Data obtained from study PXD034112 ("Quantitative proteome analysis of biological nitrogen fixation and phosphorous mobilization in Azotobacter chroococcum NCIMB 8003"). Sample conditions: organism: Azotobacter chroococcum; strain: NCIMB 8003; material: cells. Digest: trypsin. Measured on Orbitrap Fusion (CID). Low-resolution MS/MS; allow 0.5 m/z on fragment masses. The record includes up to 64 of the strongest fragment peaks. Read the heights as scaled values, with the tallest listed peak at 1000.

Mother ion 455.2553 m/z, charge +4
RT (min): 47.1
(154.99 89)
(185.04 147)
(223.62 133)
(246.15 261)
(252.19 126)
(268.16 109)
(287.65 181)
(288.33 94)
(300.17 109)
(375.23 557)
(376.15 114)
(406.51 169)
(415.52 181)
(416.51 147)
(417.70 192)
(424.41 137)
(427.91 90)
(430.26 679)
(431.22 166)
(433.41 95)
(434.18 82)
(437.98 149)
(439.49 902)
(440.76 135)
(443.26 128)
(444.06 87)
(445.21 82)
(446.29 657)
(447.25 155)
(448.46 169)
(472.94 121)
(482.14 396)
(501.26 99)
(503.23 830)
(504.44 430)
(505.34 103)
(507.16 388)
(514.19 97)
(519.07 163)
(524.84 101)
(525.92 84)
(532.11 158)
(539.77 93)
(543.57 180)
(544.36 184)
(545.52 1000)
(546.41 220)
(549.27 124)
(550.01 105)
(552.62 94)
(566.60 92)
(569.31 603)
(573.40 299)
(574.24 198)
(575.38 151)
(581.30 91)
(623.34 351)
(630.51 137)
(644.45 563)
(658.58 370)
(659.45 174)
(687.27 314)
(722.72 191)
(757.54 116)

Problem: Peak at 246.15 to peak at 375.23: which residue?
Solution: Taking the difference yields 129.08, in agreement with glutamate (E), residue mass 129.04.

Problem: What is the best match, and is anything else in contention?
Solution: LADEKLDKAFLAGAEAR, very high

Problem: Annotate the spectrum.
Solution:
185.04  b2
246.15  y2
300.17  b3
375.23  y3
376.15  y3 M+1
417.70  y8^2
439.49  b12^3
446.29  y4
447.25  y4 M+1
482.14  b14^3
503.23  y5
507.16  y14^3
545.52  y15^3
569.31  y16^3
574.24  y6
623.34  b11^2
658.58  b12^2
687.27  y7

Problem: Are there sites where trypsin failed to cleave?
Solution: 2, located after K5 and K8.

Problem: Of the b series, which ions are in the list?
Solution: b2, b3, b11, b12 and b14.

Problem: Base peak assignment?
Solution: The peak at m/z 545.52 is assigned to y15^3, which represents the last 15 residues (DEKLDKAFLAGAEAR), charge 3+.

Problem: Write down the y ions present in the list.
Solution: y2, y3, y4, y5, y6, y7, y8, y14, y15 and y16.